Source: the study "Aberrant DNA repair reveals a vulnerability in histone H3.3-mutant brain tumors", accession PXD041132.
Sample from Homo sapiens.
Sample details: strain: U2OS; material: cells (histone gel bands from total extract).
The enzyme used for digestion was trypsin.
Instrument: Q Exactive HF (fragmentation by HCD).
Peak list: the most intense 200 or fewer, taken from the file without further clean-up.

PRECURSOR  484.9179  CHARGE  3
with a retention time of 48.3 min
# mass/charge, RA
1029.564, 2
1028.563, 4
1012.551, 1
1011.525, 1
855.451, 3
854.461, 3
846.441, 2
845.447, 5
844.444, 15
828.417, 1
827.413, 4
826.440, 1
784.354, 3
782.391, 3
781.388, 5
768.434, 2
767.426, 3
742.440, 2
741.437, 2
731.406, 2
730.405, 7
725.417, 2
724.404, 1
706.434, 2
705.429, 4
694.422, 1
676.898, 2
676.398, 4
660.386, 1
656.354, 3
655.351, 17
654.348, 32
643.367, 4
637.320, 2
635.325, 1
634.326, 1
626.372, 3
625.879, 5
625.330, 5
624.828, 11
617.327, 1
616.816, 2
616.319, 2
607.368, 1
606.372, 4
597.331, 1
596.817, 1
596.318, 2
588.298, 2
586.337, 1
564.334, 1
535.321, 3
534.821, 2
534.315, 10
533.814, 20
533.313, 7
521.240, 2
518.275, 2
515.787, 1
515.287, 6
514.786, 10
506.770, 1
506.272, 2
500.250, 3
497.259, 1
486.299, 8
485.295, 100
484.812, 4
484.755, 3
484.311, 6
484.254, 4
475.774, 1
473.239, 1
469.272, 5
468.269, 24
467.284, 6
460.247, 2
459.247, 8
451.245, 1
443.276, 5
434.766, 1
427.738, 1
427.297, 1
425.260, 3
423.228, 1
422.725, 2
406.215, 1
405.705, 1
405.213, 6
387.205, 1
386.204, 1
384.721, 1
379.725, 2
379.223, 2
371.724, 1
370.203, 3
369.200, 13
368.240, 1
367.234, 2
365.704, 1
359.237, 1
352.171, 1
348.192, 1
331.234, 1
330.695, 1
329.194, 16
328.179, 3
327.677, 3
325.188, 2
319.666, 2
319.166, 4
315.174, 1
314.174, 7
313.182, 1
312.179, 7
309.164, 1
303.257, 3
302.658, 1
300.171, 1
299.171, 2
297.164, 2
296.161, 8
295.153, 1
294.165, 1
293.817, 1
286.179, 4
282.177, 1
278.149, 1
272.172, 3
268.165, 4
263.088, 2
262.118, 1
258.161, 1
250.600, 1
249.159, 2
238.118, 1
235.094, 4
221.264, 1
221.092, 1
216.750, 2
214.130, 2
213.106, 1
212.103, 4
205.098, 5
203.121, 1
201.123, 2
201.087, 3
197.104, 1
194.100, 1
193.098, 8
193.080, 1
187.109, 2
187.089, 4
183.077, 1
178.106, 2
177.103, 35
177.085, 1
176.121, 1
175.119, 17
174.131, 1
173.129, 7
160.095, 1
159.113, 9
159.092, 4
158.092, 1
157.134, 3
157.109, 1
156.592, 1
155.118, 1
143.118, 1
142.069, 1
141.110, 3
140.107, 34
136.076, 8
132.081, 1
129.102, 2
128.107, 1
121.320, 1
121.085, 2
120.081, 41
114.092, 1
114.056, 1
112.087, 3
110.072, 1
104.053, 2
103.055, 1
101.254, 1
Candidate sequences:
1) GFGYK(prop)NSK(prop)FHR (confidence 0.90)
Mods: propionylation on K5 and propionylation on K8 | Chemical formula: C68H97N19O17 | Calculated mass: 1451.7310 Da | Share of listed intensity explained: 30% | Cleavages seen: 9 of 10 | Protein: Peptidyl-prolyl cis-trans isomerase B (PPIB, P23284) | Protein positions: 85-95 | Protein's organism: Homo sapiens | Precursor neutral mass: 1451.732 Da | Residues the ladder does not order: G1-F2
Matched peaks: 120.08 (imm F) | 177.10 (a2) | 175.12 (y1) | 844.44 (y6) | 624.83 (y9(2+)) | 514.79 (y7(2+)) | 136.08 (imm Y) | 459.25 (y3) | 730.41 (y5) | 312.18 (y2) | 405.21 (int(GYK(prop))) | 515.29 (y7(2+) isotope) | 205.10 (b2) | 625.33 (y9(2+) isotope) | 845.45 (y6 isotope) | 1028.56 (y7) | 827.41 (y6-NH3) | 187.09 (b2-H2O) | 643.37 (y4) | 112.09 (imm R-NH3) | 121.09 (imm F isotope) | 596.32 (y8(2+)) | 178.11 (a2 isotope) | 731.41 (y5 isotope) | 506.27 (y7-NH3(2+)) | 1029.56 (y7 isotope) | 460.25 (y3 isotope) | 616.82 (y9-NH3(2+) isotope) | 616.32 (y9-NH3(2+)) | 422.73 (y6(2+)) | 406.22 (int(GYK(prop)) isotope) | 596.82 (y8(2+) isotope) | 110.07 (imm H) | 262.12 (b3) | 423.23 (y6(2+) isotope) | 515.79 (y7(2+) 2nd isotope) | 158.09 (y1-NH3) | 826.44 (y6-H2O) | 506.77 (y7-NH3(2+) isotope) | 313.18 (y2 isotope) | 295.15 (y2-NH3) | 176.12 (y1 isotope) | 386.20 (int(K(prop)NS)) | 157.11 (y1-H2O) | 365.70 (y5(2+)) | 828.42 (y6-NH3 isotope) | 156.59 (y2(2+))